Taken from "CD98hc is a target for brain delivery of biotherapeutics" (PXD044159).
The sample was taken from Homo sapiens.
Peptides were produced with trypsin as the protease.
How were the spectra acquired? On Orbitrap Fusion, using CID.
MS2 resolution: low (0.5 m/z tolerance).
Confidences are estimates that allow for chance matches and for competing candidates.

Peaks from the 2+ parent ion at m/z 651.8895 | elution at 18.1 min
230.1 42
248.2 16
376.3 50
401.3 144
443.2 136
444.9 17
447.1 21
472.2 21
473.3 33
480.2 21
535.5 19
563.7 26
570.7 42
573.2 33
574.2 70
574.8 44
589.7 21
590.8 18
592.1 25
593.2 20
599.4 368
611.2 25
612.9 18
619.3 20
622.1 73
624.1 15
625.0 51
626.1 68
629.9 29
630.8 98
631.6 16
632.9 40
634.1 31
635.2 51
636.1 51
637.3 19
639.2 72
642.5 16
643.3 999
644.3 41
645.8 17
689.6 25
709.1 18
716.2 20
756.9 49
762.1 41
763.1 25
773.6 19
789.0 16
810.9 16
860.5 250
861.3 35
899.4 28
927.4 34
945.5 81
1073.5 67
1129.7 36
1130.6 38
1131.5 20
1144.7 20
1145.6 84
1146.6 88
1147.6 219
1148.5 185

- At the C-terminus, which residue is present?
  It is lysine (K).

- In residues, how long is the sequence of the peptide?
  The peptide is 8 residues long.

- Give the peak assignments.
  y1 at 376.3 | y6 at 860.5 | b2 at 443.2 | b7 at 927.4 | precursor-H2O++ at 643.3

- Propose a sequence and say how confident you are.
  (+229.16)-GRPGQMAK(+229.16) (very likely)